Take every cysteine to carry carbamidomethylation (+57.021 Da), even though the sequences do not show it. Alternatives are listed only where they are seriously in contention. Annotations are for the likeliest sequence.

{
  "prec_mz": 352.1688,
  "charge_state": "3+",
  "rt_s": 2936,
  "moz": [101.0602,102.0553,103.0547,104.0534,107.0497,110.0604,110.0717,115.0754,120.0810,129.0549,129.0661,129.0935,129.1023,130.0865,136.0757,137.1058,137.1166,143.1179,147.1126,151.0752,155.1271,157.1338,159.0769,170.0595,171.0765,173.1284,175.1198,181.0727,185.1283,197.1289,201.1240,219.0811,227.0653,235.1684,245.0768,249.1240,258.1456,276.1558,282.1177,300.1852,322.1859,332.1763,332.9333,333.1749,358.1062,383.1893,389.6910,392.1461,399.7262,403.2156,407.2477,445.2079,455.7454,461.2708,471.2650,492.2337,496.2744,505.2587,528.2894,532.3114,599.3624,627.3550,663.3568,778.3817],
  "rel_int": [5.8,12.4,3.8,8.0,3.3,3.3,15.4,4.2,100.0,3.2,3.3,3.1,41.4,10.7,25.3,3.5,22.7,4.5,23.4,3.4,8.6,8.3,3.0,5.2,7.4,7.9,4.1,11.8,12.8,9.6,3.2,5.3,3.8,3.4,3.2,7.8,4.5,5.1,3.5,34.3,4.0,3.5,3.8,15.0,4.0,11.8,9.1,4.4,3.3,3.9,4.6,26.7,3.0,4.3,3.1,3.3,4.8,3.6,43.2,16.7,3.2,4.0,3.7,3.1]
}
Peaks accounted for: [(147.1126, "y1"), (333.1749, "y3"), (461.2708, "y4"), (532.3114, "y5"), (663.3568, "y6"), (332.1763, "y6^2"), (778.3817, "y7"), (389.6910, "y7^2"), (392.1461, "b3"), (129.1023, "y1-H2O"), (130.0865, "y1-NH3"), (258.1456, "y5-NH3^2"), (445.2079, "y8-H2O^2"), (249.1240, "a2"), (102.0553, "imm. E"), (104.0534, "imm. M"), (120.0810, "imm. F")]
Proposed sequence: FEDMAKADK
Est. probability: 0.98
Other candidates: none found
Modifications: none | Theoretical neutral mass: 1053.4801 Da | Backbone bonds with an ion: 6 of 8 | Precursor neutral mass: 1053.485 Da | Order taken from the database: F1-E2, A7-D8

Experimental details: Origin (species): Homo sapiens. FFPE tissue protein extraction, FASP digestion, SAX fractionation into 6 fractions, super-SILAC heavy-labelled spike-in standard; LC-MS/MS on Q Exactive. Experimental condition: material: prostate tissue, FFPE radical prostatectomy; extract: whole cell protein extract, FASP digest; method: super-SILAC spike-in, SAX fractionation, Q Exactive. For digestion, trypsin was used. Fragmentation mode: HCD.